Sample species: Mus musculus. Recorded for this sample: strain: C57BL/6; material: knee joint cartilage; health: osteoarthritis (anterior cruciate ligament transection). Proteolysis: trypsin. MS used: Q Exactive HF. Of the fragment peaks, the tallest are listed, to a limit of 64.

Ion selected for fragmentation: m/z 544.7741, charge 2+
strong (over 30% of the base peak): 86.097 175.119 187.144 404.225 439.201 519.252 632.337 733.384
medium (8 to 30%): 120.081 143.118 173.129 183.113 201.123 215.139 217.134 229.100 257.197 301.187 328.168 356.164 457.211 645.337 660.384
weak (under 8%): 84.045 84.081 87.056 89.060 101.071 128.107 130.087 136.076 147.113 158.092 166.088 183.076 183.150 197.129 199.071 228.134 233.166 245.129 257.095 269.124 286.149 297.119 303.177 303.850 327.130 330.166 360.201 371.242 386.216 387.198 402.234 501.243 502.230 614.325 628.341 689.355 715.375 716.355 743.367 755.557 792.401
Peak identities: 175.119: y1 +R, 303.177: y2 +Q, 404.225: y3 +T, 519.252: y4 +D, 632.337: y5 +L, 733.384: y6 +T, 257.095: b2 +C(pyrocam)L, 356.164: b3 +V, 457.211: b4 +T, 158.092: y1-NH3, 286.149: y2-NH3, 386.216: y3-H2O, 387.198: y3-NH3, 501.243: y4-H2O, 502.230: y4-NH3, 614.325: y5-H2O, 715.375: y6-H2O, 716.355: y6-NH3, 439.201: b4-H2O, 229.100: a2, 328.168: a3, 173.129: internal VT-CO, 183.113: internal VT-H2O, 187.144: internal TL-CO, 197.129: internal TL-H2O, 201.123: internal VT, 215.139: internal TL, 330.166: internal TLD, 84.045: imm Q-NH3, 86.097: imm L/I, 101.071: imm Q
Possible peptides:
1. C(pyrocam)LVTLDTQR (75%)
2. something else (25%)
Neutral mass: 1087.534 Da